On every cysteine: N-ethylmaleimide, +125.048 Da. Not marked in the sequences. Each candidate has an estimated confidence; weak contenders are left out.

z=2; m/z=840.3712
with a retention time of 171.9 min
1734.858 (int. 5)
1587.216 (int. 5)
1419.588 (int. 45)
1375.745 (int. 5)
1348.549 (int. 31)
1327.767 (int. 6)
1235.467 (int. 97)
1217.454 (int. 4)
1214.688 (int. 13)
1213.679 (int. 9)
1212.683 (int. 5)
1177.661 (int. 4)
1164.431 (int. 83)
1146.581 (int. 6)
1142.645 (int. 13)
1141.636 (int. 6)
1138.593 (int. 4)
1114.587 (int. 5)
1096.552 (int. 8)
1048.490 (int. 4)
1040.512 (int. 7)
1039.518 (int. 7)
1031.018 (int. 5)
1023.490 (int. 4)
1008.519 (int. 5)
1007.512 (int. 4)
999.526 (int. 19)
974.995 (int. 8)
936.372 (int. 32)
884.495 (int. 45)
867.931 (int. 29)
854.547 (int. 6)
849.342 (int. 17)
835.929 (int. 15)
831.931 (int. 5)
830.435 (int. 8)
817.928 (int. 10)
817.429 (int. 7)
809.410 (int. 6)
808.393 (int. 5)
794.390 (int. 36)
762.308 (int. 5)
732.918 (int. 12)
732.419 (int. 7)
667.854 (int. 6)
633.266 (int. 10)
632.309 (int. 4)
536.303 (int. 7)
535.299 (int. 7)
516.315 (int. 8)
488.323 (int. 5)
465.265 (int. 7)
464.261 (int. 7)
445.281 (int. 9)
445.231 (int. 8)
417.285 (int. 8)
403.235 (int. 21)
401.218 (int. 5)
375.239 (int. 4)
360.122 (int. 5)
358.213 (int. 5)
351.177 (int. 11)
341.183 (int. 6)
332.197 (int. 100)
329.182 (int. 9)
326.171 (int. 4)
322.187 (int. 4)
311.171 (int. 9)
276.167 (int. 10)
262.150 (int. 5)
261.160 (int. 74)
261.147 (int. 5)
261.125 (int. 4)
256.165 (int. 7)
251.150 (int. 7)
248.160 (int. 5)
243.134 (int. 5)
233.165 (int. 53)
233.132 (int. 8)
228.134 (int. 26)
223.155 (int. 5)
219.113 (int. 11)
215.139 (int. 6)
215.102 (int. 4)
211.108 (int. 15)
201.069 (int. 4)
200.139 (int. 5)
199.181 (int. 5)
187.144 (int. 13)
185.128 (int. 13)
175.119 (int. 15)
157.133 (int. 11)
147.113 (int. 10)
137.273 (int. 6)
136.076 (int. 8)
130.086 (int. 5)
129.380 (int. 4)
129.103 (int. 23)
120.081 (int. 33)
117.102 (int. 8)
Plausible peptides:
1. LFALACSSECETR 0.99
PTMs: only the fixed ones | Molecular formula: C71H110N18O25S2 | Precursor error: -3.1 ppm | Matched intensity: 52% | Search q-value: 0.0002 | Protein: Chromosome transmission fidelity 4 (Ctf4, Q494K2) | Organism: Drosophila melanogaster | Observed mass: 1678.728 Da | Order not shown by the fragments: L1-F2, C10-E11
Matched peaks: 332.197 is b3; 1235.467 is y9; 1164.431 is y8; 261.160 is b2; 233.165 is a2; 1419.588 is y11; 120.081 is imm. F; 936.372 is y7; 1348.549 is y10; 403.235 is internal-FALA; 849.342 is y6; 175.119 is y1; 185.128 is internal-AL; 219.113 is internal-FA; 157.133 is internal-AL-CO; 276.167 is y2; 633.266 is y4; 445.281 is b4; 417.285 is a4; 516.315 is b5; 256.165 is internal-ALA; 488.323 is a5; 762.308 is y5; 1217.454 is y9-H2O

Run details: The sample derives from Drosophila melanogaster. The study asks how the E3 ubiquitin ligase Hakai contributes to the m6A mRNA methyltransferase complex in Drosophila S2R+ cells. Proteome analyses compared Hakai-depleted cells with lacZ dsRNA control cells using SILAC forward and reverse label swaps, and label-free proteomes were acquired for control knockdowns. The proteins underwent trypsin digestion. MS2 spectra: HCD, acquired on Q Exactive Plus.